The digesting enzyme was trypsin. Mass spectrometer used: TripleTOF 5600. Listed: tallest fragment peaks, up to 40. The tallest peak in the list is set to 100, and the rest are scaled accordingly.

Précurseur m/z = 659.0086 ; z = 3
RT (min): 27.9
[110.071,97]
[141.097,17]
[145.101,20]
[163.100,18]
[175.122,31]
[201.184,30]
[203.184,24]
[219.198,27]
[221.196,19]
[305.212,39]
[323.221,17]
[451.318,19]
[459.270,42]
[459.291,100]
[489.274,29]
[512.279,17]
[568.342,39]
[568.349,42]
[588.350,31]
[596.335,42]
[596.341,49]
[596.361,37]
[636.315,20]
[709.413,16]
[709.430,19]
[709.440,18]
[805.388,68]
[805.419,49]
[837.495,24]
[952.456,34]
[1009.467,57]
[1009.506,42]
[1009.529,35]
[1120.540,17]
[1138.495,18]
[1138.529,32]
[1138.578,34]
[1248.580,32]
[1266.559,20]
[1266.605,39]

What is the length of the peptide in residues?
Residue count: 15.

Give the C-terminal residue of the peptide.
Arginine, R.

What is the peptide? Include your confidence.
#1 (itraq8)-PGHLQEGFGC(cam)VVTNR [99%]

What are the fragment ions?
175.122 = y1 | 489.274 = y4 | 588.350 = y5 | 805.388 = y7 | 952.456 = y8 | 1009.506 = y9 | 1138.529 = y10 | 1266.605 = y11 | 459.291 = b2 | 596.341 = b3 | 709.430 = b4 | 837.495 = b5 | 512.279 = b7 2+ | 1120.540 = y10-H2O | 1248.580 = y11-H2O | 568.349 = a3 | 110.071 = imm(H) | 305.212 = cleaved tag

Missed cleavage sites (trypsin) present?
Count: 0.

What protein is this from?
Hyaluronan/mRNA-binding protein domain-containing protein (SERBP1, A0ABI7ZC15), residues 2 to 16.

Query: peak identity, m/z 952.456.
m/z 952.456 is due to y8, that is, the last 8 residues (FGCVVTNR), charge 1+.

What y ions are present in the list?
y1, y4, y5, y7, y8, y9, y10 and y11.